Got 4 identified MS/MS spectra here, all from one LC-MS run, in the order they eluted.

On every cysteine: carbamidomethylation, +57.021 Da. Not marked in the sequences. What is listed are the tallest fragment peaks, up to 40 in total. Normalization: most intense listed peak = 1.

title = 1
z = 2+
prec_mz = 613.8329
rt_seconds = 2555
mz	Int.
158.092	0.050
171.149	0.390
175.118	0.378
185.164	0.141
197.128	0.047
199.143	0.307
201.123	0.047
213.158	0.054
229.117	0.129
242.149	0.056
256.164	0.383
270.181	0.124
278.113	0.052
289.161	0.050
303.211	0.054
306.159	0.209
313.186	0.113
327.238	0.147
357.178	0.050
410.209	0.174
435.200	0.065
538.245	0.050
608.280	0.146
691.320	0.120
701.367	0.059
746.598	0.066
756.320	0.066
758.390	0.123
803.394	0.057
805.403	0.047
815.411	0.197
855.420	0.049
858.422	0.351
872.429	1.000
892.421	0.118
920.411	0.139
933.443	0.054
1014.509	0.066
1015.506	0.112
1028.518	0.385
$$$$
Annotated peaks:
872.429,y(10)
171.149,a(2)
1028.518,y(12)
256.164,b(3)
175.118,y(1)
199.143,b(2)
815.411,y(9)
758.390,y(8)
313.186,int. VGVG
701.367,y(7)
289.161,y(2)
158.092,y(1)-NH3
Proposed peptides:
* VVGVGGGGGNAINR (firm, 99%)
Modifications: none
Chemical formula: C50H87N19O17
Precursor mass error: -1.2 ppm
Share of listed intensity explained: 55%

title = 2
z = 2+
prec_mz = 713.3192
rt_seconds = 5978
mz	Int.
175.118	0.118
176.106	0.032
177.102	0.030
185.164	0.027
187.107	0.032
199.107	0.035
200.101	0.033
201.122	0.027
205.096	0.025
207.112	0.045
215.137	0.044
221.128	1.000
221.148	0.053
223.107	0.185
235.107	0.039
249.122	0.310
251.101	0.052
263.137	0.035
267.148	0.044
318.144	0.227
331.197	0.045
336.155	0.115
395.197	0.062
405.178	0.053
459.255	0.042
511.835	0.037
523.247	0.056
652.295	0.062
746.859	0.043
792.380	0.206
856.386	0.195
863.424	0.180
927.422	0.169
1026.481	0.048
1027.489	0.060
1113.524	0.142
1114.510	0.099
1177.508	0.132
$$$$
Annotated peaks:
221.128,a(2)
249.122,b(2)
318.144,b(3)-H2O
856.386,y(7)
223.107,int. SY-CO
863.424,y(8)-CH4SO
927.422,y(8)
1113.524,y(10)-CH4SO
1177.508,y(10)
336.155,b(3)
652.295,y(5)
395.197,y(3)
1027.489,y(9)-CH4SO+i
523.247,y(4)
405.178,int. FEQ
251.101,int. SY
1026.481,y(9)-CH4SO
207.112,int. FS-CO
331.197,y(3)-CH4SO
459.255,y(4)-CH4SO
235.107,int. FS
177.102,int. GF-CO
205.096,int. GF
Proposed peptides:
* TFSYAGFEQM[Oxidation]TK (firm, 99%)
Modifications: oxidation on M10
Chemical formula: C64H92N14O21S
Precursor mass error: -3.1 ppm
Share of listed intensity explained: 79%

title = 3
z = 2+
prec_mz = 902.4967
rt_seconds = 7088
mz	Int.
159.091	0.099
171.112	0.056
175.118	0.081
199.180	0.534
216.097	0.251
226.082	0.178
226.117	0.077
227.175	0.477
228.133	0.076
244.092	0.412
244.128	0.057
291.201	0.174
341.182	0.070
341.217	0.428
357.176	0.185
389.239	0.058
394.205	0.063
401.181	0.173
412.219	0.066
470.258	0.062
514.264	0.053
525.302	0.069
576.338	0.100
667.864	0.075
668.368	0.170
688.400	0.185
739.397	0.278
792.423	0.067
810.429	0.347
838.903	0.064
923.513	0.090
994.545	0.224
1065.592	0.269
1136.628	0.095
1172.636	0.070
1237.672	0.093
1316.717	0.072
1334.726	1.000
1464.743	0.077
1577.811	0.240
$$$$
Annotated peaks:
1334.726,y(13)
199.180,a(2)
227.175,b(2)
341.217,b(3)
244.092,int. NE
810.429,b(8)
739.397,b(7)
1065.592,y(10)
216.097,int. NE-CO
1577.811,y(15)
994.545,b(10)
357.176,int. INE
226.082,int. NE-H2O
1136.628,y(11)
1237.672,y(12)
923.513,y(8)
228.133,int. IN
667.864,y(13)(2+)
1316.717,y(13)-H2O
341.182,int. PTAA
525.302,int. PTAAAI
792.423,b(8)-H2O
412.219,int. PTAAA
470.258,b(4)
244.128,int. DK
171.112,int. GL
Proposed peptides:
* IINEPTAAAISYGLDKK (firm, 98%)
Modifications: none
Chemical formula: C81H134N20O26
Precursor mass error: +0.6 ppm
Share of listed intensity explained: 80%

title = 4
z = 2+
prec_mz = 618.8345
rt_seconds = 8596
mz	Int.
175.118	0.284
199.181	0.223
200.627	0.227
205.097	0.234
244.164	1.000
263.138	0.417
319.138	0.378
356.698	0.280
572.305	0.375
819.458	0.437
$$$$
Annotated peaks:
244.164,y(2)
819.458,y(7)
319.138,b(3)
205.097,b(2)
Proposed peptides:
* FGNVTDVFLPK (good, 85%)
Modifications: none
Chemical formula: C59H89N13O16
Precursor mass error: -0.5 ppm
Share of listed intensity explained: 53%

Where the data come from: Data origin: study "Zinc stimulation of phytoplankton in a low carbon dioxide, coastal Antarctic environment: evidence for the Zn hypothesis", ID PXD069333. Conditions of this sample: organism: marine phytoplankton community (marine metagenome); material: seawater particulate biomass on GFF filter; setting: coastal Antarctic surface ocean, shipboard incubation. The digesting enzyme was trypsin. Instrument = Orbitrap Fusion.